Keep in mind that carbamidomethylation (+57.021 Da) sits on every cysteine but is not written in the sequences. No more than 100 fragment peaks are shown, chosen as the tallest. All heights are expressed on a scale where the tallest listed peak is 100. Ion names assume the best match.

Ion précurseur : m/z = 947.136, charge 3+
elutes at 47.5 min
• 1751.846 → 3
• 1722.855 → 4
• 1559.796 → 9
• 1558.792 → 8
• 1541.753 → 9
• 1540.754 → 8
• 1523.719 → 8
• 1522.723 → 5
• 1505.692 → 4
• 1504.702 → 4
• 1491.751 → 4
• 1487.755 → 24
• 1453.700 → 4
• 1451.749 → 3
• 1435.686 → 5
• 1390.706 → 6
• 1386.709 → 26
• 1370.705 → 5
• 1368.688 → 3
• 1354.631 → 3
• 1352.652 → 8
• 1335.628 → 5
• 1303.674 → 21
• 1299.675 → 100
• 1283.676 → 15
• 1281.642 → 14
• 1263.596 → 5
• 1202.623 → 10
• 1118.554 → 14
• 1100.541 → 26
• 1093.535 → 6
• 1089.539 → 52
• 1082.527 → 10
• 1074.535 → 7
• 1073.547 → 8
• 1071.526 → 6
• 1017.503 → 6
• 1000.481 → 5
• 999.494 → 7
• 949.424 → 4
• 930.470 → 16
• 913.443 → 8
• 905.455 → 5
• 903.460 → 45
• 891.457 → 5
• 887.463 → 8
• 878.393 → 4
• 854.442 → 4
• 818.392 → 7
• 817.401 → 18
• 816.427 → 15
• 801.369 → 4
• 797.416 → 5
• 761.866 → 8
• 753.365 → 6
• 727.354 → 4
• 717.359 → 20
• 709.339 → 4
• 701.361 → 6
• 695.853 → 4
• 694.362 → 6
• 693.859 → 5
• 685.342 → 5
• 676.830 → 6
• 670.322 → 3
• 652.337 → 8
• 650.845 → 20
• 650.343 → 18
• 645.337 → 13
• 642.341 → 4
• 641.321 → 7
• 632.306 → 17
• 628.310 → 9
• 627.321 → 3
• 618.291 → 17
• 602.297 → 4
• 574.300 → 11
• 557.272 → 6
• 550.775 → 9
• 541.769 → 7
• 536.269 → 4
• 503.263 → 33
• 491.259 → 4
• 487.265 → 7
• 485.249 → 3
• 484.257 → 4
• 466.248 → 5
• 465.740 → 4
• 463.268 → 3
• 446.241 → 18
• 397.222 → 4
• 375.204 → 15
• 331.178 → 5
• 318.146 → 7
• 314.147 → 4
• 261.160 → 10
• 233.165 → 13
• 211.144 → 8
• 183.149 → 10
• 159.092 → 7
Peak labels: 503.26 y4 | 618.29 y5 | 717.36 y6 | 816.43 y7 | 903.46 y8 | 1089.54 y9 | 1202.62 y10 | 1299.68 y11 | 650.34 y11 2+ | 1386.71 y12 | 693.86 y12 2+ | 1487.76 y13 | 1558.79 y14 | 261.16 b2 | 375.20 b3 | 446.24 b4 | 574.30 b5 | 645.34 b6 | 930.47 b9 | 1017.50 b10 | 1118.55 b11 | 1352.65 b13 | 1453.70 b14 | 331.18 y2-H2O | 485.25 y4-H2O | 1071.53 y9-H2O | 536.27 y9-H2O 2+ | 1368.69 y12-H2O | 557.27 b5-NH3 | 627.32 b6-H2O | 628.31 b6-NH3 | 913.44 b9-NH3 | 999.49 b10-H2O | 1000.48 b10-NH3 | 1100.54 b11-H2O | 1263.60 b12-H2O | 1335.63 b13-NH3 | 1435.69 b14-H2O | 1522.72 b15-H2O | 1523.72 b15-NH3 | 233.17 a2 | 183.15 int PI-CO | 211.14 int PI | 314.15 int NAQ | 397.22 int PIW | 484.26 int SPIW | 159.09 imm. W | 650.85 y11 2+ isotope | 694.36 y12 2+ isotope | 1559.80 y14 isotope
Peptide: FLNAQAGDLSTYATSPIWSVVDGPW(ox)K (0.70)

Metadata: The sample was taken from Ferrimicrobium acidiphilum DSM 19497. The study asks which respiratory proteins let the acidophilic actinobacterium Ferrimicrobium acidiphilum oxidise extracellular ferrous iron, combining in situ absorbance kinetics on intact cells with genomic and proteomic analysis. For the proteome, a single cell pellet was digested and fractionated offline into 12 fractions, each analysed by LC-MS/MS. Recorded for this sample: strain: DSM 19497; material: cells. Protease used: trypsin. Tandem mass spectra were obtained on Orbitrap Fusion by means of HCD fragmentation.